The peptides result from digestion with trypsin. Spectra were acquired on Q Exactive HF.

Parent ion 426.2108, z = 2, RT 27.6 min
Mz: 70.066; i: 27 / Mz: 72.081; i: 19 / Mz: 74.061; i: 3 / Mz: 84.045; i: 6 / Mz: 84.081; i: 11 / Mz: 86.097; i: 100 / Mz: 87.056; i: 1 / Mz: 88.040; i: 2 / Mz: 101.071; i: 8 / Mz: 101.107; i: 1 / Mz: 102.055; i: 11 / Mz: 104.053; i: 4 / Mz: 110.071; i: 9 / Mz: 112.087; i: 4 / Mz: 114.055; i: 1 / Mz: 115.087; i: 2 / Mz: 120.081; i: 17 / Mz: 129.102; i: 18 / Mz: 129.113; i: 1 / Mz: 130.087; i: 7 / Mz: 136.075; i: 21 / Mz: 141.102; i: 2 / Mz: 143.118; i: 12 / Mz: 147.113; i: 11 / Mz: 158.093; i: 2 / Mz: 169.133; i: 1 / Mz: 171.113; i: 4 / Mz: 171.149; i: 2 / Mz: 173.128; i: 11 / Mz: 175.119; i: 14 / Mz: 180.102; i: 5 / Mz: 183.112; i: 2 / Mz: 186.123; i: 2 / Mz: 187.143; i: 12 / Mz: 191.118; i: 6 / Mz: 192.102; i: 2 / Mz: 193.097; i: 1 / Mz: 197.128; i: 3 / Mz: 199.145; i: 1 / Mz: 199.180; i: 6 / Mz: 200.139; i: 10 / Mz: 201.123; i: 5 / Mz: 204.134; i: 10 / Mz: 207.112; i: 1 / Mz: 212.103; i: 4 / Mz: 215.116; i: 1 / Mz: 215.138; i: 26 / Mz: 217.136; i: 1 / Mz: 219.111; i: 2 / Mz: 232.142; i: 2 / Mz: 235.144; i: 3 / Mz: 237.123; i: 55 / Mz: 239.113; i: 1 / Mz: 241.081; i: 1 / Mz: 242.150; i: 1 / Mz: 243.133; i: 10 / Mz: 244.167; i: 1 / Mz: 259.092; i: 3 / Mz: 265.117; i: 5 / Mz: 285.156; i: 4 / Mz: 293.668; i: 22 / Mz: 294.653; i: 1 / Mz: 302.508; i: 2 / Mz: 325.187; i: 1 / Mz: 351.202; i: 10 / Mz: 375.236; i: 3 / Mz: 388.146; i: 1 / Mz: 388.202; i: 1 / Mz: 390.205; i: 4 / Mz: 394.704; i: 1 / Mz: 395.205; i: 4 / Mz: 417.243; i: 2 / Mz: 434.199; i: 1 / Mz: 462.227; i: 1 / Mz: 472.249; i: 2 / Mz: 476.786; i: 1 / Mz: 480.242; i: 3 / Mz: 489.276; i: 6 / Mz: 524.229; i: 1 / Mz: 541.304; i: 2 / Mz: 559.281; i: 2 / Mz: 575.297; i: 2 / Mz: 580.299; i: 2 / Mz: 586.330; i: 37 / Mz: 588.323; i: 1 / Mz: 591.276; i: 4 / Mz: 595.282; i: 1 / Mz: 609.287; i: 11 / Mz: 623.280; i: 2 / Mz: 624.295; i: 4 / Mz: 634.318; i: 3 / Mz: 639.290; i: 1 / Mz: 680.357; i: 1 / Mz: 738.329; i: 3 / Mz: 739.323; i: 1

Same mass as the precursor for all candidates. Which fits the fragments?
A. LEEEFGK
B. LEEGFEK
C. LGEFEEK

A, i.e. LEEEFGK.

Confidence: confident
Ion assignments: 86.097 (imm L/I) | 215.138 (a2) | 129.102 (y1-H2O) | 120.081 (imm F) | 609.287 (y5) | 147.113 (y1) | 84.081 (imm K-NH3) | 102.055 (imm E) | 204.134 (y2) | 351.202 (y3) | 243.133 (b2) | 130.087 (y1-NH3) | 84.045 (imm E-H2O) | 591.276 (y5-H2O) | 480.242 (y4) | 738.329 (y6) | 186.123 (y2-H2O) | 101.107 (imm K)